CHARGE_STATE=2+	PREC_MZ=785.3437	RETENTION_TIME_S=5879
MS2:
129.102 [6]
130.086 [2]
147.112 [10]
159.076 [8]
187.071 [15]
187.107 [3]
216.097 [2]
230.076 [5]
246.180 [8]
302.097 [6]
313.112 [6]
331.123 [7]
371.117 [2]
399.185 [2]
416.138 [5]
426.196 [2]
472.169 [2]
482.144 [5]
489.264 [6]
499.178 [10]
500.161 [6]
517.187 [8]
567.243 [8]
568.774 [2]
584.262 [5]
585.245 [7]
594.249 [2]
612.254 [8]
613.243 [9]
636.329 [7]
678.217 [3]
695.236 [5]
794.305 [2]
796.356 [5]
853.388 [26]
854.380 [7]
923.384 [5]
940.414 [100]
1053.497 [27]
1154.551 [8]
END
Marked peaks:
y1-H2O 129.102
y1-NH3 130.086
y1 147.112
a2 159.076
b2 187.071
int. NT 216.097
int. DN 230.076
y2 246.180
b3 302.097
int. DNT-H2O 313.112
int. DNT 331.123
b4 416.138
y4 489.264
b5-H2O 499.178
b5-NH3 500.161
b5 517.187
y10-H2O^2 568.774
b6-H2O 612.254
b6-NH3 613.243
y5 636.329
y6 796.356
y7 853.388
y8-NH3 923.384
y8 940.414
y9 1053.497
y10 1154.551
Best match: GEDNTISGC(cam)FNEVK
Posterior probability: 99%
Chemical formula: C64H100N18O26S
Mass error: -3.1 ppm
Matched intensity: 85%
Bonds covered: 11 of 13
From protein: Calcium-activated chloride channel regulator 1 (CLCA1, A8K7I4)
Position in protein: 413-426
Taxon: Homo sapiens
Measured neutral mass: 1568.673 Da
Order not shown by the fragments: G1-E2, N11-E12

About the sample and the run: Sample origin: Homo sapiens. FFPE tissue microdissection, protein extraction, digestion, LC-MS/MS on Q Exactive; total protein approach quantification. Sample details: material: colorectal tissue, microdissected cells (FFPE); clinical group: normal mucosa. Dissociation method: HCD.